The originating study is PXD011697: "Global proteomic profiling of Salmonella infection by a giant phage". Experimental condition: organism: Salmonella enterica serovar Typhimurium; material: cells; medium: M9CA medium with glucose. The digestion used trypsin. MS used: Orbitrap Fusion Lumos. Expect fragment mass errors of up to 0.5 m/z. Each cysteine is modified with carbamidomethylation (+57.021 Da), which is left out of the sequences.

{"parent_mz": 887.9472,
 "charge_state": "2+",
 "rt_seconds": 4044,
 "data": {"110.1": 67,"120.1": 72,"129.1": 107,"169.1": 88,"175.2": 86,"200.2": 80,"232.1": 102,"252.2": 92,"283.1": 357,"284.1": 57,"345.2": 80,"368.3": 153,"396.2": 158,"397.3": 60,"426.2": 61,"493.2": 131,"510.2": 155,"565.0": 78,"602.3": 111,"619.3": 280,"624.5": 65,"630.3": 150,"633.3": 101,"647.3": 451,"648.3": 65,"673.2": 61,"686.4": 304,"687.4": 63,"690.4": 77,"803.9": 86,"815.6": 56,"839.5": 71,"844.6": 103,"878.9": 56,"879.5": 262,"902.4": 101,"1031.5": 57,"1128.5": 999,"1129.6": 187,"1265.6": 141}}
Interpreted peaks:
  175.2 y(1)
  232.1 y(2)
  345.2 y(3)
  686.4 y(6)
  815.6 y(7)
  902.4 y(8)
  1031.5 y(9)
  1128.5 y(10)
  565.0 y(10)^2
  1265.6 y(11)
  633.3 y(11)^2
  690.4 y(12)^2
  803.9 y(14)^2
  839.5 y(15)^2
  169.1 b(2)
  283.1 b(3)
  396.2 b(4)
  510.2 b(5)
  647.3 b(6)
  624.5 y(11)-H2O^2
  493.2 b(5)-NH3
  630.3 b(6)-NH3
  368.3 a(4)
  619.3 a(6)
  878.9 p-H2O^2
  110.1 immonium H
  397.3 b(4)+i
  648.3 b(6)+i
  687.4 y(6)+i
  1129.6 y(10)+i
Plausible peptides:
1) PANINHPESEPMIIGR, secure, 99%
PTMs: none; Formula: C76H123N23O24S; Theoretical neutral mass: 1773.8832 Da; Share of listed intensity explained: 83%; Backbone bonds with an ion: 13 of 15; Observed mass: 1773.880 Da; Cleavage: one end was not made by the enzyme; Order taken from the database: P11-I13